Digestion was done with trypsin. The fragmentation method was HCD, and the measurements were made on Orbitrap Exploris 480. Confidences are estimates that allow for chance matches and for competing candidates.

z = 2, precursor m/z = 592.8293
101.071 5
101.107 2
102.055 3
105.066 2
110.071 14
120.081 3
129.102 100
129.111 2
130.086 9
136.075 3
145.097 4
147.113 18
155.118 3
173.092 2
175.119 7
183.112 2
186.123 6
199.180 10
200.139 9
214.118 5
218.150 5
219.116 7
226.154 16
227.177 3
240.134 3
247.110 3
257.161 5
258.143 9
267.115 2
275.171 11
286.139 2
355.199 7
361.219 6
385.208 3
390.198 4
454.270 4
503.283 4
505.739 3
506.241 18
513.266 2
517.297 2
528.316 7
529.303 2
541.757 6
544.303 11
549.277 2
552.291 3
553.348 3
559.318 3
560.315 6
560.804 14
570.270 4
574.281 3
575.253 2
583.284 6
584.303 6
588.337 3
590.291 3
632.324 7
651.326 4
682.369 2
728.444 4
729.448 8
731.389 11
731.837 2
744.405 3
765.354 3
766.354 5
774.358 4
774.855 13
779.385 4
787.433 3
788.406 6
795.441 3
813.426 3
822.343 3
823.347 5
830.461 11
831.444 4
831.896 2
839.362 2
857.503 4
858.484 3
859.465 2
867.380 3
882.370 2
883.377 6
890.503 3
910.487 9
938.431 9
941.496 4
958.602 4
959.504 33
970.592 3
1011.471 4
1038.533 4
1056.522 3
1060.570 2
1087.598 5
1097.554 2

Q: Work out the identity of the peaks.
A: {"immonium Q": 101.071, "immonium K": 101.107, "immonium E": 102.055, "y1-18": 129.102, "y1-17": 130.086, "y1": 147.113, "b2": 226.154, "y2-18": 257.161, "y2-17": 258.143, "y2": 275.171, "b3": 355.199, "y3": 390.198, "b4": 454.270, "y4": 503.283, "y9(2+)": 544.303, "y5": 632.324, "y6": 731.389, "y7-17": 813.426, "y7": 830.461, "b8": 910.487, "y8-18": 941.496, "y8": 959.504, "y9": 1087.598}

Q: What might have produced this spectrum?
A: PKEVVELDQK
ID confidence: almost certain, 99%

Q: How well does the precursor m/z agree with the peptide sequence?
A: The theoretical m/z is 592.8297, which gives an error of -0.7 ppm.

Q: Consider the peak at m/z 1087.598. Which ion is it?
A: It is y9 at m/z 1087.598: the last 9 residues (KEVVELDQK), charge 1+.